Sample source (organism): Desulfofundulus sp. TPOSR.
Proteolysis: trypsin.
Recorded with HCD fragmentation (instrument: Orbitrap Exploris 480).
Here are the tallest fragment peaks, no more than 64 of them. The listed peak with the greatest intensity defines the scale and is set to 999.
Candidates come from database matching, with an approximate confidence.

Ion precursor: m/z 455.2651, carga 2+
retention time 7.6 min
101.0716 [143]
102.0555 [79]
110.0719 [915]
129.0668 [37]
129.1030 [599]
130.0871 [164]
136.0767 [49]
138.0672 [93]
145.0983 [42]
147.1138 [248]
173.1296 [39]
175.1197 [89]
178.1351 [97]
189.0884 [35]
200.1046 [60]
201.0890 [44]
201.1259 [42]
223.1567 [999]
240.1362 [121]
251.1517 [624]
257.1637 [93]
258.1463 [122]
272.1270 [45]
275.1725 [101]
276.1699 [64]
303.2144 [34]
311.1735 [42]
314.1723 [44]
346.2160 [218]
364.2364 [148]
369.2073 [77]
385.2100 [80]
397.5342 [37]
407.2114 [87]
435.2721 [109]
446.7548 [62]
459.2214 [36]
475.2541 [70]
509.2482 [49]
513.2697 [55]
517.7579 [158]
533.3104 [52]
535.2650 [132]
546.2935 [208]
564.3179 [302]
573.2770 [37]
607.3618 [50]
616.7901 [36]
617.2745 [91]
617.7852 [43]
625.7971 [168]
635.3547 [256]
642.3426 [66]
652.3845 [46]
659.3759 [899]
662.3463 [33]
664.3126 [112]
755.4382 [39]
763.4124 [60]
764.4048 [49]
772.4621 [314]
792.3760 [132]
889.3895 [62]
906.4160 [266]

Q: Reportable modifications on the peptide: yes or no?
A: None to report.

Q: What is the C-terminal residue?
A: Lysine, written K.

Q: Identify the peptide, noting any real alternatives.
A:
#1 HIIAEAQK (0.99)

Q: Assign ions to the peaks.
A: 223.16 = a2; 110.07 = imm. H; 659.38 = y6; 251.15 = b2; 129.10 = y1-H2O; 772.46 = y7; 564.32 = b5; 635.35 = b6; 147.11 = y1; 546.29 = y5; 130.09 = y1-NH3; 364.24 = b3; 101.07 = imm. Q; 258.15 = y2-NH3; 435.27 = b4; 275.17 = y2; 257.16 = y2-H2O; 385.21 = internal-IAEA; 102.06 = imm. E; 475.25 = y4; 446.75 = precursor-NH3 2+; 200.10 = internal-AQ; 763.41 = b7; 607.36 = a6; 272.13 = internal-AEA; 201.09 = internal-AE; 314.17 = internal-IAE; 755.44 = y7-NH3

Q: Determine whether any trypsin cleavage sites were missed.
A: Missed cleavages: none.